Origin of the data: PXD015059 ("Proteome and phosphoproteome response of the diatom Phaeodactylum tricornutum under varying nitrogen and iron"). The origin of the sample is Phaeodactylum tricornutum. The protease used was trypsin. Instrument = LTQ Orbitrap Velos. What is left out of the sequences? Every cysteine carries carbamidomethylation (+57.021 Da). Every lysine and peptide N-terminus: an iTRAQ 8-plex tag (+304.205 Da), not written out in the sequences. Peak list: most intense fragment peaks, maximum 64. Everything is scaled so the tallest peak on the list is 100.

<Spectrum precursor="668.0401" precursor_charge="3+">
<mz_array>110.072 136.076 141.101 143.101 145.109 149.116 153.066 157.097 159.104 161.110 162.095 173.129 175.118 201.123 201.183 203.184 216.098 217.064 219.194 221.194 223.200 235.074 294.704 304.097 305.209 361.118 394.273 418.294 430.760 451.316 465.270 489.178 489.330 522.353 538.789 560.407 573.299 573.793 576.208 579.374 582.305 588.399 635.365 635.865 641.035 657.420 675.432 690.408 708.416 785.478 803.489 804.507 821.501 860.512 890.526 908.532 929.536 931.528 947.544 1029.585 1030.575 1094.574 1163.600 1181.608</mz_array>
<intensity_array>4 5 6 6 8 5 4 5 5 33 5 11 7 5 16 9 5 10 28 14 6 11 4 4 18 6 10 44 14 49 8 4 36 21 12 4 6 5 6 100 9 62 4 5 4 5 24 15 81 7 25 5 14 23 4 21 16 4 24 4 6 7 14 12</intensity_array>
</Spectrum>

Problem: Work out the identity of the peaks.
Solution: 451.316 y1+ +K; 522.353 y2+ +A; 579.374 y3+ +G; 708.416 y4+ +E; 821.501 y5+ +L; 908.532 y6+ +S; 418.294 b1+ +I; 489.330 b2+ +A; 588.399 b3+ +V; 675.432 b4+ +S; 803.489 b5+ +Q; 860.512 b6+ +G; 947.544 b7+ +S; 1094.574 b8+ +M(ox); 1181.608 b9+ +S; 690.408 y4-H2O+; 890.526 y6-H2O+; 657.420 b4-H2O+; 785.478 b5-H2O+; 929.536 b7-H2O+; 1030.575 b8-CH4SO+; 1163.600 b9-H2O+; 560.407 a3+; 173.129 int SL-CO; 201.123 int SL; 216.098 int SQ; 217.064 int SM(ox)-H2O; 235.074 int SM(ox); 305.209 intact tag

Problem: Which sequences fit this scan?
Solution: IAVSQGSM(ox)SLEGAK [0.99]

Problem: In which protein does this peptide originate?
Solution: NADPH--hemoprotein reductase (PTTT1_LOCUS1175, A0A8J9TCF0), residues 592 to 605.

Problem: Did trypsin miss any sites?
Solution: No, none.

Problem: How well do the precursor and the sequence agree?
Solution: The m/z should be 668.0415 in theory, so the error is -2.1 ppm.